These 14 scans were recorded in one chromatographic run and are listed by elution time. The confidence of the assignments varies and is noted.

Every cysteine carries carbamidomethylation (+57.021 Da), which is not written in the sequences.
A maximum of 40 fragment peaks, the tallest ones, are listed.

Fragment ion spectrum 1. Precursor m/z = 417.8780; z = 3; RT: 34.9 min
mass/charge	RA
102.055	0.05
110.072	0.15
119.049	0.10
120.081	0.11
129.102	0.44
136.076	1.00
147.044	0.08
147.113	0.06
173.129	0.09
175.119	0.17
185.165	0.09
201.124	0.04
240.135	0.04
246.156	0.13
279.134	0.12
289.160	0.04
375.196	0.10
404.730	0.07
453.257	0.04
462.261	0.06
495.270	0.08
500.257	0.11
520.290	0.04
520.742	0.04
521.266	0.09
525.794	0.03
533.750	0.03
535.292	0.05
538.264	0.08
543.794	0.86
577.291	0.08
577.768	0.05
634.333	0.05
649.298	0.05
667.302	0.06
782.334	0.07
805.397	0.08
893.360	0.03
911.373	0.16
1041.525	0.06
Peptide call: VIKEDEYEAR (almost certain)
Modifications: none; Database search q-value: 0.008; From protein: Tyrosine-protein kinase (DPMN_091491, A0A9D4KZL4); Residues the ladder does not order: V1-K3
Fragment assignments: 102.055: Imm-E; 136.076: Imm-Y; 175.119: y1; 185.165: a2; 246.156: y2; 375.196: y3; 538.264: y4; 649.298: y5-H2O; 667.302: y5; 782.334: y6; 893.360: y7-H2O; 911.373: y7

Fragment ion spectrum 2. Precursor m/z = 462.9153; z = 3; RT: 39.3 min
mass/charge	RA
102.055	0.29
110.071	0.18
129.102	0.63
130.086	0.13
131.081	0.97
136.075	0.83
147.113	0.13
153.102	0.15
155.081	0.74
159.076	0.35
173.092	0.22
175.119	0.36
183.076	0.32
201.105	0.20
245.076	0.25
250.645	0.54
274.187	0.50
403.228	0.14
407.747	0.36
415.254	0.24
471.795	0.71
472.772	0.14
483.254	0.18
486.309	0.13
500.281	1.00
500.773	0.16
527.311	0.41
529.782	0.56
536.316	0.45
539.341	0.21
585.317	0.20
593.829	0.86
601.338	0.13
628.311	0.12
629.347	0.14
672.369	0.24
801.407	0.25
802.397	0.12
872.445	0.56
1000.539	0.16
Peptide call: EADELREQLRK (almost certain)
Modifications: none; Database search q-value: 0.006; From protein: Rootletin-like coiled-coil domain-containing protein (DPMN_119769, A0A9D4GJU7); Residues the ladder does not order: R6-R10
Fragment assignments: 102.055: a1; 129.102: y1-H2O; 130.086: y1-NH3; 147.113: y1; 173.092: a2; 183.076: b2-H2O; 415.254: y6++; 471.795: y7++; 527.311: y8-H2O++; 536.316: y8++; 585.317: y9-NH3++; 593.829: y9++; 629.347: y10++

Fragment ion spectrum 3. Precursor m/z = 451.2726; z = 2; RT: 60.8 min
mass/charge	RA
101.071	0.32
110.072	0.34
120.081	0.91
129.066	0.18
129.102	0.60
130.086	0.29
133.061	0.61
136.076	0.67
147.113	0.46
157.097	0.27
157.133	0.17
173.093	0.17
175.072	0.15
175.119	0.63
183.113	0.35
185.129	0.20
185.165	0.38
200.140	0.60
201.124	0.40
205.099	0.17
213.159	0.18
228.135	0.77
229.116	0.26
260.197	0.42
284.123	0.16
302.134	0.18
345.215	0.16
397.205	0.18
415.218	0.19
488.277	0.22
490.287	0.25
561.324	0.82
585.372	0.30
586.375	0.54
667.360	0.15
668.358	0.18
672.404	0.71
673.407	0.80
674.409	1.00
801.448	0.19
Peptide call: GAVLATELK (highly likely)
Modifications: none; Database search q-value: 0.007; From protein: Eukaryotic translation initiation factor 3 subunit D (DPMN_041389, A0A9D4CZB3); Residues the ladder does not order: G1-A2, T6-E7
Fragment assignments: 101.071: a2; 129.066: b2; 129.102: y1-H2O; 130.086: y1-NH3; 147.113: y1; 200.140: a3; 228.135: b3; 260.197: y2; 284.123: internal-ATE-H2O; 302.134: internal-ATE; 415.218: internal-LATE; 490.287: y4; 561.324: y5; 674.409: y6

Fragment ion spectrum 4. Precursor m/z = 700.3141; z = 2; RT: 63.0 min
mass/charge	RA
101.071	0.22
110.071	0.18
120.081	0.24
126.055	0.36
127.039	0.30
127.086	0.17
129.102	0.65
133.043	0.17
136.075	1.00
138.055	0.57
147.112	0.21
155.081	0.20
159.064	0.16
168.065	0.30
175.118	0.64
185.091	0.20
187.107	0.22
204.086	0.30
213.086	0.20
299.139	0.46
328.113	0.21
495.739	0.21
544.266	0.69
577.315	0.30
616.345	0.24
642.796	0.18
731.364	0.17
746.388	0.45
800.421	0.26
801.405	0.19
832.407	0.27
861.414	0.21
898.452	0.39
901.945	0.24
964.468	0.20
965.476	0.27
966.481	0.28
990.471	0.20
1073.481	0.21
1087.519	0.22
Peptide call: YYPDDPTMAQAK (more likely than not)
Fragment assignments: 101.071: Imm-Q; 129.102: y1-H2O; 136.075: Imm-Y; 147.112: y1; 299.139: a2; 328.113: internal-PDD; 746.388: y7; 861.414: y8; 1073.481: y10

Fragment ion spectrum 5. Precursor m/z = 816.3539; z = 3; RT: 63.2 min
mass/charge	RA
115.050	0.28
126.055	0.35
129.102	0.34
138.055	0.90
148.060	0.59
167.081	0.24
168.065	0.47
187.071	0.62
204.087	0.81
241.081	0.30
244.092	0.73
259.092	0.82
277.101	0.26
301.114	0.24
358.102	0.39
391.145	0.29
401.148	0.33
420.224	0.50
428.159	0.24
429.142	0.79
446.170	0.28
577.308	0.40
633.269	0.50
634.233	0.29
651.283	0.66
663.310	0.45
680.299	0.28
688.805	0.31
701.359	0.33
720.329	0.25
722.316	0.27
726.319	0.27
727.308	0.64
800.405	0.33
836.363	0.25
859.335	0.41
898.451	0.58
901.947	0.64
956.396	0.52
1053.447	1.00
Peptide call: QMDALNAPSGGGHSAPPPQGGEGGEE (highly likely)
Modifications: none; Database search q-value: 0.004; Residues the ladder does not order: Q1-A4, L5-A15, P18-Q19, G20-E22
Fragment assignments: 148.060: y1; 244.092: internal-GGE; 259.092: y2-H2O; 277.101: y2; 301.114: internal-GGEG; 358.102: b3-NH3; 391.145: y4; 420.224: internal-PPPQ; 428.159: b4-H2O; 429.142: b4-NH3; 446.170: b4; 634.233: y7; 688.805: b15-H2O++; 726.319: b7-H2O; 727.308: b7-NH3; 859.335: y9; 956.396: y10; 1053.447: y11

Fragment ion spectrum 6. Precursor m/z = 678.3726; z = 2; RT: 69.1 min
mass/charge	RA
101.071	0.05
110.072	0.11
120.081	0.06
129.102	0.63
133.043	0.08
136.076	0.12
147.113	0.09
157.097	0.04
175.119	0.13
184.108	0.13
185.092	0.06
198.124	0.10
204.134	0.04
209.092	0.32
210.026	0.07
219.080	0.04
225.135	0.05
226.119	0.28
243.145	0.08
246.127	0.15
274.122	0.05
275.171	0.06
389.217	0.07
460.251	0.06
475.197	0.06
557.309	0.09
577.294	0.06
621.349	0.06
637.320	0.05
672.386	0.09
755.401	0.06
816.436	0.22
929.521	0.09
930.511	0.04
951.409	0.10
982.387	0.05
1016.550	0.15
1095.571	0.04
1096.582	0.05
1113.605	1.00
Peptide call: unassigned

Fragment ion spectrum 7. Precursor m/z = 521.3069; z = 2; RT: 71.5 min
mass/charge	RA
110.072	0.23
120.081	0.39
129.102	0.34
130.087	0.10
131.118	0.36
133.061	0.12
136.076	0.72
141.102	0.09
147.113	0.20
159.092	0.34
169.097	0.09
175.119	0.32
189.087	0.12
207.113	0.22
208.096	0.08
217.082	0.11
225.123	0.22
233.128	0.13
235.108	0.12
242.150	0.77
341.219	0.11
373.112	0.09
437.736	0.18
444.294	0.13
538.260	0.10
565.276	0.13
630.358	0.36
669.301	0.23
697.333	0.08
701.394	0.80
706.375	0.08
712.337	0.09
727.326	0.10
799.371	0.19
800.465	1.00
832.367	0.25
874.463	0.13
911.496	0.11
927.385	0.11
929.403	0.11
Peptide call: LQVAGEIVGR (highly likely)
Modifications: none; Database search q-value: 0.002; From protein: EF-hand domain-containing protein (DPMN_031890, A0A9D4RIF1); Residues the ladder does not order: L1-Q2, G5-E6, I7-G9
Fragment assignments: 175.119: y1; 225.123: b2-NH3; 242.150: b2; 341.219: b3; 444.294: y4; 630.358: y6; 701.394: y7; 800.465: y8; 911.496: y9-NH3

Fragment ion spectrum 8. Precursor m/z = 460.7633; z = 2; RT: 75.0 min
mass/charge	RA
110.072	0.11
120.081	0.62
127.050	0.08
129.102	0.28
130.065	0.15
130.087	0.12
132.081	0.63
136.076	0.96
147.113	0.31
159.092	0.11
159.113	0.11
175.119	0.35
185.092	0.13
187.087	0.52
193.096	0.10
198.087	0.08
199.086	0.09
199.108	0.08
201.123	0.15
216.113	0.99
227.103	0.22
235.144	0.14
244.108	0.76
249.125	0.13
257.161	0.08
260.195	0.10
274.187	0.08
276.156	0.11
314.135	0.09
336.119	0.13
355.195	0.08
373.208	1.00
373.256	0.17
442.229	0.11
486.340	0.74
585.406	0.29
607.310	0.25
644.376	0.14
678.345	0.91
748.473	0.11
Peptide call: GDYVLVVR (highly likely)
Modifications: none; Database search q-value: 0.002; From protein: Adapter molecule Crk (DPMN_008509, A0A9D4MV96); Residues the ladder does not order: G1-D2
Fragment assignments: 136.076: Imm-Y; 175.119: y1; 257.161: y2-NH3; 274.187: y2; 336.119: b3; 373.256: y3; 486.340: y4; 585.406: y5; 748.473: y6

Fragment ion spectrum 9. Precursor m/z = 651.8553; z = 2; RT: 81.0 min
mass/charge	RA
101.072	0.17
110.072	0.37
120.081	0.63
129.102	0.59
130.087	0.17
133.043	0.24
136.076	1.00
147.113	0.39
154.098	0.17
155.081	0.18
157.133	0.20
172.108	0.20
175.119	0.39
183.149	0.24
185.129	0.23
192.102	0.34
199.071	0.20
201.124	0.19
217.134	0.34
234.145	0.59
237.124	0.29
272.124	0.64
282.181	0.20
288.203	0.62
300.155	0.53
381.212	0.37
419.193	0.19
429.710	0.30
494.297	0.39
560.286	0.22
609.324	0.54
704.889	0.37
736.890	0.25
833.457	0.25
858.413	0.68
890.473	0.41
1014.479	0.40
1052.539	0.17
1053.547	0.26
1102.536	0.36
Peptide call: LADLGPGQYQLK (highly likely)
Modifications: none; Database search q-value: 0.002; From protein: Lymphocyte expansion molecule (DPMN_105100, A0A9D4K237); Residues the ladder does not order: L1-A2, P6-L11
Fragment assignments: 101.072: Imm-Q; 129.102: y1-H2O; 130.087: y1-NH3; 136.076: Imm-Y; 147.113: y1; 157.133: a2; 185.129: b2; 300.155: b3; 833.457: y7; 890.473: y8

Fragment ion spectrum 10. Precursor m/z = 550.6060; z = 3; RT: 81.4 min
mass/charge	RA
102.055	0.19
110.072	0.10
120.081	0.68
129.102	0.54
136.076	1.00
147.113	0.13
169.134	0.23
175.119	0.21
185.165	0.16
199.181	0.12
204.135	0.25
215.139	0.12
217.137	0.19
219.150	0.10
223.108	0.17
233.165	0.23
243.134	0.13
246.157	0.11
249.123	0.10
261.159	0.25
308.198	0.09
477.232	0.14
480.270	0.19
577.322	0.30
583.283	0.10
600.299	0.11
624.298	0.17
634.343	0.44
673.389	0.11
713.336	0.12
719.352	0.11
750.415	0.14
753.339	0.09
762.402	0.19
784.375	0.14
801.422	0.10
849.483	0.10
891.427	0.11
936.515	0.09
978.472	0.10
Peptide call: AHNGGIYALEFSADGK (highly likely)
Modifications: none; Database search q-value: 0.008; From protein: Actin-interacting protein 1 (DPMN_067176, A0A9D4BL51); Residues the ladder does not order: A1-Y7, S12-D14
Fragment assignments: 102.055: Imm-E; 110.072: Imm-H; 120.081: Imm-F; 129.102: y1-H2O; 136.076: Imm-Y; 147.113: y1; 204.135: y2; 477.232: y5; 624.298: y6; 713.336: b7; 753.339: y7; 784.375: b8

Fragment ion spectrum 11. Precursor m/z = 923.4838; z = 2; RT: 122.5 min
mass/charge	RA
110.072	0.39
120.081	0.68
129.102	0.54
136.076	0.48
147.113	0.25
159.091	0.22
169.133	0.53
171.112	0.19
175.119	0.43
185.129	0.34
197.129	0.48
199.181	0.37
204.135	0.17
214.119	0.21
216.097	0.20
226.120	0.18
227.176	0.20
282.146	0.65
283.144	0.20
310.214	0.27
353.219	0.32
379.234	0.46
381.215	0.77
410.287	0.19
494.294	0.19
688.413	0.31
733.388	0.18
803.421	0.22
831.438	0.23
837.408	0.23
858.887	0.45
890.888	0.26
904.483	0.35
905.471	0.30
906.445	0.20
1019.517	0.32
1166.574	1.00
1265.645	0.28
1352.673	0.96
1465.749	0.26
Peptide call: none found

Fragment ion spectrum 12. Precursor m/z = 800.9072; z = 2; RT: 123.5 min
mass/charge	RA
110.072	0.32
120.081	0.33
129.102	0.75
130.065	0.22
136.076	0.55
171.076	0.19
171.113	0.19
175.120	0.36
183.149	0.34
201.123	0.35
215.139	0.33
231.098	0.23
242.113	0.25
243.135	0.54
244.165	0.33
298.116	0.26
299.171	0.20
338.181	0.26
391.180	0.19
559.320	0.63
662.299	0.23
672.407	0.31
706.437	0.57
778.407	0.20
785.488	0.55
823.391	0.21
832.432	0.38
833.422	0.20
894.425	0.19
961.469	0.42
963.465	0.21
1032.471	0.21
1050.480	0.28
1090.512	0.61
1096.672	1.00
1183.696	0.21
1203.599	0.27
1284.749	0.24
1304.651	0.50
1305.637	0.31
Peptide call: no reliable match

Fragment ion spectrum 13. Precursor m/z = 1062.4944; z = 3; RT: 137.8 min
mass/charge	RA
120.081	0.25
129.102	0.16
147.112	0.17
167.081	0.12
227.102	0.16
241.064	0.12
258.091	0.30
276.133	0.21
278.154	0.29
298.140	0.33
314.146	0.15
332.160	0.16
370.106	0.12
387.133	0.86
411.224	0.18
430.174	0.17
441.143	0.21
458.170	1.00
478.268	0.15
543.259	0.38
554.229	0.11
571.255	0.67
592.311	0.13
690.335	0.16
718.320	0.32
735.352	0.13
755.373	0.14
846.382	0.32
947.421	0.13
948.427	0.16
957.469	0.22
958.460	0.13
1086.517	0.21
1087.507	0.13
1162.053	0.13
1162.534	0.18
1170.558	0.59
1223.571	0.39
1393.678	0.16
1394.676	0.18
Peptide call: not identified

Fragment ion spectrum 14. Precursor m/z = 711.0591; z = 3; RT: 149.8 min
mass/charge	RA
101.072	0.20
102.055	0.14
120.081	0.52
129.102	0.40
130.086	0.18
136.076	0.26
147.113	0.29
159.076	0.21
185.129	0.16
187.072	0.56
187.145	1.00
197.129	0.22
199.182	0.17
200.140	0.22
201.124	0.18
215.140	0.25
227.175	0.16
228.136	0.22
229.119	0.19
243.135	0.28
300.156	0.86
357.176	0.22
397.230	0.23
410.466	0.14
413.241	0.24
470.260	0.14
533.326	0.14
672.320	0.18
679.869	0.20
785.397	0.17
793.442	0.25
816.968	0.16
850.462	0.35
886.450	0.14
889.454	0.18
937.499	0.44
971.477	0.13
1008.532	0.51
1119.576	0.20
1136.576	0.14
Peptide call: no peptide assigned

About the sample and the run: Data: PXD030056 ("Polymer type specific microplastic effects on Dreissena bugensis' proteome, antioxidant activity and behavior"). The biological material was derived from Dreissena rostriformis bugensis. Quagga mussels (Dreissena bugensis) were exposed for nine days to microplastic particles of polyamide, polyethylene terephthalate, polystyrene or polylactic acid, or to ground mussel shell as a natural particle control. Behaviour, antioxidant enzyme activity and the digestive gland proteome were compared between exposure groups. Sample details: material: digestive gland. Protein cleavage by trypsin. Spectra were acquired on Q Exactive HF-X.